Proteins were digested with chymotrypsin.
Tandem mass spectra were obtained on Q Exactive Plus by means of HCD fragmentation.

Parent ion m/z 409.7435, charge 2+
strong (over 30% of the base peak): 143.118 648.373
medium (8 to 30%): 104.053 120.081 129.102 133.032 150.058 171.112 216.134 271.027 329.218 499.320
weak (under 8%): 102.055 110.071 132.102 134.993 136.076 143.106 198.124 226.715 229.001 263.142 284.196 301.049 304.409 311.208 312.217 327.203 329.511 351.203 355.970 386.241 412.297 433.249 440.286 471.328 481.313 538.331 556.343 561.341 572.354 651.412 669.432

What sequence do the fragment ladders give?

Converting the precursor at m/z 409.7435 (2+) to neutral mass gives 817.472 Da.

y ions, from the C-terminus, starting at water plus a proton (19.018):
y1 150.058: +131.040 = M
y2 263.142: +113.084 = L/I
y4 433.249: +170.107 = a gap (could be A + V, or G + L/I, in either order)
y5 561.341: +128.092 = K
y6 648.373: +87.032 = S
The whole peptide (MH+) lies 170.11 above the last y ion, matching a gap (could be A + V, or G + L/I, in either order)

For the b series, read from the N-terminus and start from a proton (1.007):
b2 171.112: +170.105 = a gap (could be A + V, or G + L/I, in either order)
b4 386.241: +215.129 = a gap (could be K + S, in either order)
b5 499.320: +113.079 = L/I
b6 556.343: +57.023 = G
b7 669.432: +113.089 = L/I
The gap from the last b ion to the whole peptide (MH+, less water) is 131.04, which corresponds to M

Result: [gap 170.105]SKLGLM, incomplete where a mass is shown. L = Leu or Ile.

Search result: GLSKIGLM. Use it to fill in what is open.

Gap 170.105 -> GL (170.106)
Whole peptide: calculated 817.473 Da, measured 817.472.

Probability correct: 99%
Peak identities:
104.05  imm. M
143.12  a2
150.06  y1
171.11  b2
198.12  int. SK-H2O
216.13  int. SK
263.14  y2
284.20  int. IGL
311.21  int. LSK-H2O
329.22  int. LSK
386.24  b4
433.25  y4
471.33  a5
481.31  b5-H2O
499.32  b5
538.33  b6-H2O
556.34  b6
561.34  y5
648.37  y6
651.41  b7-H2O
669.43  b7